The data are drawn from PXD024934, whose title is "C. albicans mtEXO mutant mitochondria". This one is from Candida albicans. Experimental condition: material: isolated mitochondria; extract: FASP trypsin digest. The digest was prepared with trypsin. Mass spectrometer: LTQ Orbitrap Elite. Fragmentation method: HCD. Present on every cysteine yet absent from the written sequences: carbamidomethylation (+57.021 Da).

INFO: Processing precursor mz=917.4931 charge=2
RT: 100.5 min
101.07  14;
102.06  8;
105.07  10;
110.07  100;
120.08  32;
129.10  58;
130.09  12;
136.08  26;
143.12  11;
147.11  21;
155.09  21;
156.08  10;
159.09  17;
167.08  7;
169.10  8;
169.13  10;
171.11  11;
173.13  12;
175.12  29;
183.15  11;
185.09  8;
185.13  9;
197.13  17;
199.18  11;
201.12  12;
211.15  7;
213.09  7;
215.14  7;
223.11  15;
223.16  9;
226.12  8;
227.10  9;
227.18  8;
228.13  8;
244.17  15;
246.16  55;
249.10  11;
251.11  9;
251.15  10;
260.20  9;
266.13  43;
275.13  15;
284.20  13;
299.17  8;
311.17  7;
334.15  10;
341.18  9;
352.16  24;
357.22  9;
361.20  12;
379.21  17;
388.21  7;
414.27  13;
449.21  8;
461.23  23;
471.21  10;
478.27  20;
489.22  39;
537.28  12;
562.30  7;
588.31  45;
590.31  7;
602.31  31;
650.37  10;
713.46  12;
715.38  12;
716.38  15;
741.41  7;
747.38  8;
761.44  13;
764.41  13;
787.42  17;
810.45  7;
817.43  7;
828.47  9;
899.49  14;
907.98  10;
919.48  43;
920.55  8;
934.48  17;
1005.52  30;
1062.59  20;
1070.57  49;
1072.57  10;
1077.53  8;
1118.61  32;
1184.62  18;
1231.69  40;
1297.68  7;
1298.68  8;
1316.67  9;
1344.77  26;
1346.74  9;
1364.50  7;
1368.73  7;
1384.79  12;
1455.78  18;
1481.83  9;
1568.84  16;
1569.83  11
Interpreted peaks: 175.12 (y1 +R), 761.44 (y6), 1070.57 (y9 +PPD), 1184.62 (y10 +N), 1368.73 (y12 +AL), 1455.78 (y13 +S), 1568.84 (y14 +I), 266.13 (b2 +HQ), 379.21 (b3 +I), 537.28 (b5 +SA), 650.37 (b6 +L), 764.41 (b7 +N), 249.10 (b2-NH3), 361.20 (b3-H2O), 747.38 (b7-NH3), 299.17 (int(ALN)), 101.07 (imm Q), 110.07 (imm H)
Candidate sequences:
1. HQISALNPPDLLCVTR [confident]
Chemical formula: C79H132N24O24S
Intensity explained: 25%
Bond coverage: 8 of 15
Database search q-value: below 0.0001
Protein match: N(6)-L-threonylcarbamoyladenine synthase (QRI7, A0A1D8PL67)
Residues: 93-108
Protein's organism: Candida albicans
Neutral mass: 1832.972 Da
Order taken from the database: H1-Q2, P8-D10, L11-T15